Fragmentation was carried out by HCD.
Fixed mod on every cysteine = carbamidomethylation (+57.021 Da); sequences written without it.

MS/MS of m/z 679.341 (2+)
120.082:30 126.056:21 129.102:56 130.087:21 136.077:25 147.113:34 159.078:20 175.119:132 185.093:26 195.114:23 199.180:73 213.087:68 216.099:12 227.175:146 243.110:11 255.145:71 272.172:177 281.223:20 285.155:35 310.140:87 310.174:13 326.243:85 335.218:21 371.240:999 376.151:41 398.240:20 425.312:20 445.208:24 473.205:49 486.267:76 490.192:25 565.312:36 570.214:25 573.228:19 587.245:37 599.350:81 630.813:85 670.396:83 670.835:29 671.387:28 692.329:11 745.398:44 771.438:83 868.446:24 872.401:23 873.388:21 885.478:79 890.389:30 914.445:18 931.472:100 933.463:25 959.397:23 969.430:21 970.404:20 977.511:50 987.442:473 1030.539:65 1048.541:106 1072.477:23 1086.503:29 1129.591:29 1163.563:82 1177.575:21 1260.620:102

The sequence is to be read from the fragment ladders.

Since the precursor at m/z 679.341 has charge 2+, its neutral mass is 1356.667 Da.

y ions: C-terminus first, starting mass water plus a proton (19.018):
y1 175.119: +156.101 = R
y2 272.172: +97.053 = P
y3 371.240: +99.068 = V
y4 486.267: +115.027 = D
y5 599.350: +113.083 = L/I
y6 670.396: +71.046 = A
y7 771.438: +101.042 = T
y8 885.478: +114.040 = N
y9 1048.541: +163.063 = Y
y10 1163.563: +115.022 = D
y11 1260.620: +97.057 = P
Between the last y ion and the whole peptide (MH+): 97.05 = P

b ions read from the N-terminal end; the starting point is a proton (1.007):
b2 195.114: +194.107 = a mass that would fit P + P
b3 310.140: +115.026 = D
b4 473.205: +163.065 = Y
b5 587.245: +114.040 = N
b? 987.442: +400.197 = unidentified residues
b? 1086.503: +99.061 = V
Spacing between the final b ion and MH+ minus water: 253.16 = a gap (could be P + R, in either order)

The sequence assigned to this spectrum is PPDYNTALDVPR, and its computed mass is 1356.667 Da. The masses do not tell L from I, so that choice is not read from the ladders.

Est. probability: 0.99
Labelled peaks: 136.077 [imm(Y)] | 175.119 [y1] | 185.093 [internal PD-CO] | 195.114 [b2] | 213.087 [internal PD] | 216.099 [internal NT] | 255.145 [y2-NH3] | 272.172 [y2] | 310.140 [b3] | 371.240 [y3] | 376.151 [internal PDY] | 445.208 [a4] | 473.205 [b4] | 486.267 [y4] | 490.192 [internal PDYN] | 570.214 [b5-NH3] | 587.245 [b5] | 599.350 [y5] | 630.813 [y11^2+] | 670.396 [y6] | 670.835 [prec-NH3^2+] | 771.438 [y7] | 868.446 [y8-NH3] | 885.478 [y8] | 969.430 [b9-H2O] | 970.404 [b9-NH3] | 987.442 [b9] | 1030.539 [y9-H2O] | 1048.541 [y9] | 1086.503 [b10] | 1163.563 [y10] | 1260.620 [y11]